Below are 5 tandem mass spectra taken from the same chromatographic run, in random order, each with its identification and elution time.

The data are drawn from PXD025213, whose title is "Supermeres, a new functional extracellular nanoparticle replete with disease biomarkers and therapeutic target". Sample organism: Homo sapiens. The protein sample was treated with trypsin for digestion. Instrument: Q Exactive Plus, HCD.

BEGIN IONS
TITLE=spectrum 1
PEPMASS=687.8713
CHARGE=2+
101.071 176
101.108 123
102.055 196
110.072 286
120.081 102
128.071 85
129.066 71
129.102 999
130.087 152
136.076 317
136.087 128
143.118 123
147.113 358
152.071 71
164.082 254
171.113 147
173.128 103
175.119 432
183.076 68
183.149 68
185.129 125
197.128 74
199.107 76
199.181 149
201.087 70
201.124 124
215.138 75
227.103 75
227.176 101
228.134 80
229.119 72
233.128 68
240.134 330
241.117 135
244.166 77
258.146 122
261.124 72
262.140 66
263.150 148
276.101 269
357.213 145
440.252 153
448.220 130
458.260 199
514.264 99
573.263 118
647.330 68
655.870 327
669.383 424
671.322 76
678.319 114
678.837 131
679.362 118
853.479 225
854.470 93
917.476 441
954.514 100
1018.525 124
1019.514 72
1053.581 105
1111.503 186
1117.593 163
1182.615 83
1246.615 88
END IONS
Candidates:
#1 KEVTPEGLQM[Oxidation]VK | 99%
Identified fragments: 147.113 is y(1) | 917.476 is y(8) | 1018.525 is y(9) | 1117.593 is y(10) | 258.146 is b(2) | 357.213 is b(3) | 458.260 is b(4) | 854.470 is b(8) | 129.102 is y(1)-H2O | 130.087 is y(1)-NH3 | 853.479 is y(8)-CH4SO | 240.134 is b(2)-H2O | 241.117 is b(2)-NH3 | 440.252 is b(4)-H2O | 101.108 is a(1) | 655.870 is precursor-CH4SO++ | 679.362 is precursor-NH3++ | 101.071 is immonium Q | 102.055 is immonium E
tR = 43.3 min

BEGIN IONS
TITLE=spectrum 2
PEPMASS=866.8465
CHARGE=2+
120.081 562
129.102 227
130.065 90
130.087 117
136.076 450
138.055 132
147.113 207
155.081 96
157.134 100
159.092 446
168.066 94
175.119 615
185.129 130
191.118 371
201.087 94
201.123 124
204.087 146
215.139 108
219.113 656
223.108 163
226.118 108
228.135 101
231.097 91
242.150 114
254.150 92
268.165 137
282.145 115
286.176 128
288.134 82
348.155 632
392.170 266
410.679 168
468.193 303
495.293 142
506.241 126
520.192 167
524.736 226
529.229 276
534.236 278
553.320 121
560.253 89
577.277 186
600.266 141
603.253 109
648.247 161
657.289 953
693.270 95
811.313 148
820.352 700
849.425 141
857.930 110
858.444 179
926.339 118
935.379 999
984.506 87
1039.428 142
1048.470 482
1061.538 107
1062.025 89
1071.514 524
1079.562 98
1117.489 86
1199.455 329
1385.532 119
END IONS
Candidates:
#1 FAEWC[Trioxidation]LDYGAHGC[Carbamidomethyl]R | 90%
Identified fragments: 175.119 is y(1) | 392.170 is y(3) | 529.229 is y(4) | 600.266 is y(5) | 657.289 is y(6) | 820.352 is y(7) | 410.679 is y(7)++ | 935.379 is y(8) | 468.193 is y(8)++ | 1048.470 is y(9) | 524.736 is y(9)++ | 1199.455 is y(10) | 1385.532 is y(11) | 693.270 is y(11)++ | 219.113 is b(2) | 348.155 is b(3) | 534.236 is b(4) | 191.118 is a(2) | 506.241 is a(4) | 201.087 is AE internal | 120.081 is immonium F | 136.076 is immonium Y | 159.092 is immonium W
tR = 75.8 min

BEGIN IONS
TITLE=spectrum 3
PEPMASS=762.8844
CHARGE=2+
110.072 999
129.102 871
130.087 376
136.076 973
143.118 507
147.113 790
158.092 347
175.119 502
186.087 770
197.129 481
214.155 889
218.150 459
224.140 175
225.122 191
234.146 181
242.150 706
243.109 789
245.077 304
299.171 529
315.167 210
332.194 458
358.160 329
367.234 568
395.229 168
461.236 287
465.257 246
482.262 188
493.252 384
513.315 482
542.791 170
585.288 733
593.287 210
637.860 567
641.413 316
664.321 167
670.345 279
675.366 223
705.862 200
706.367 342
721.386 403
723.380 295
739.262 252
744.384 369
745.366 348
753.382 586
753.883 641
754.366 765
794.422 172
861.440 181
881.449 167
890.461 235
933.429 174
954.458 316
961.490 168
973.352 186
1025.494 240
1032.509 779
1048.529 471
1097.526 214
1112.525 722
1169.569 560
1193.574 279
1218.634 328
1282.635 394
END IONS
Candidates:
#1 NAGLHGNWTLENAK | 99%
Identified fragments: 147.113 is y(1) | 218.150 is y(2) | 332.194 is y(3) | 461.236 is y(4) | 675.366 is y(6) | 861.440 is y(7) | 1032.509 is y(9) | 1169.569 is y(10) | 585.288 is y(10)++ | 670.345 is y(12)++ | 705.862 is y(13)++ | 186.087 is b(2) | 243.109 is b(3) | 493.252 is b(5) | 664.321 is b(7) | 1193.574 is b(11) | 129.102 is y(1)-H2O | 130.087 is y(1)-NH3 | 315.167 is y(3)-NH3 | 933.429 is b(9)-H2O | 158.092 is a(2) | 465.257 is a(5) | 753.883 is precursor-H2O++ | 754.366 is precursor-NH3++ | 242.150 is AGL internal | 110.072 is immonium H | 706.367 is y(13)++ 13C
tR = 57.6 min

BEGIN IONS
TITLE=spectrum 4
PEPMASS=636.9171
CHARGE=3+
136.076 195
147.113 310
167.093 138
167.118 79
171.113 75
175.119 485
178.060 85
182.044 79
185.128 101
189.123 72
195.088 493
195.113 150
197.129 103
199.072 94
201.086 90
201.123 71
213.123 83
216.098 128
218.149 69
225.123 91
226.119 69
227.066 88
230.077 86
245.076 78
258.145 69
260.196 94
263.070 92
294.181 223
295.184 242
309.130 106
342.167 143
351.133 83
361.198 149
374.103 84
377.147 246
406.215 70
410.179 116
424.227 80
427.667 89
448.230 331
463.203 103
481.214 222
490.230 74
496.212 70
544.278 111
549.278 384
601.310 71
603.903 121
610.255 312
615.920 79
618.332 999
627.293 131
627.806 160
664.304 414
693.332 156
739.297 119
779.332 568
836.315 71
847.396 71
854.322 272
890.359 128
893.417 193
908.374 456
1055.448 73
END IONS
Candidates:
#1 GHNTAEEDM[Oxidation]EDDTSWR | 99%
Identified fragments: 175.119 is y(1) | 361.198 is y(2) | 448.230 is y(3) | 549.278 is y(4) | 664.304 is y(5) | 779.332 is y(6) | 908.374 is y(7) | 195.088 is b(2) | 309.130 is b(3) | 410.179 is b(4) | 481.214 is b(5) | 610.255 is b(6) | 739.297 is b(7) | 854.322 is b(8) | 427.667 is b(8)++ | 890.359 is y(7)-H2O | 463.203 is b(5)-H2O | 836.315 is b(8)-H2O | 167.093 is a(2) | 201.086 is AE internal | 216.098 is NT internal | 227.066 is ED-H2O internal | 245.076 is ED internal | 263.070 is DM[Oxidation] internal
tR = 38.7 min

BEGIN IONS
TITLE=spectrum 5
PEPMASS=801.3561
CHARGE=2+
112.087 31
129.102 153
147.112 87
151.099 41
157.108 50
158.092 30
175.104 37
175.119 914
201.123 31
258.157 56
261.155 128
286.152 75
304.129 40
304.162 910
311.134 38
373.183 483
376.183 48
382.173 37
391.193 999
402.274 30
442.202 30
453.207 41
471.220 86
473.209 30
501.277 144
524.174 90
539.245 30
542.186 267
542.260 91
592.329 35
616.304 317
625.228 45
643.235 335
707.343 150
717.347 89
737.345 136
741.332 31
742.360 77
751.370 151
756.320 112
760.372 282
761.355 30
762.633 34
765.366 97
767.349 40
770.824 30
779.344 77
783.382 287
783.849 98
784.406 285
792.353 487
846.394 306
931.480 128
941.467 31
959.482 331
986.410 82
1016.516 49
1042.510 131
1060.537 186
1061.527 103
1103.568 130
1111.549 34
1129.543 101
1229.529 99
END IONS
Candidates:
#1 RTDKDTEITC[Trioxidation]SER | 90%
Identified fragments: 175.119 is y(1) | 304.162 is y(2) | 391.193 is y(3) | 542.186 is y(4) | 643.235 is y(5) | 756.320 is y(6) | 986.410 is y(8) | 1229.529 is y(10) | 258.157 is b(2) | 373.183 is b(3) | 501.277 is b(4) | 616.304 is b(5) | 717.347 is b(6) | 846.394 is b(7) | 959.482 is b(8) | 157.108 is y(1)-H2O | 158.092 is y(1)-NH3 | 286.152 is y(2)-H2O | 524.174 is y(4)-H2O | 625.228 is y(5)-H2O | 941.467 is b(8)-H2O | 1042.510 is b(9)-H2O | 931.480 is a(8) | 792.353 is precursor-H2O++ | 112.087 is immonium R-NH3
tR = 25.9 min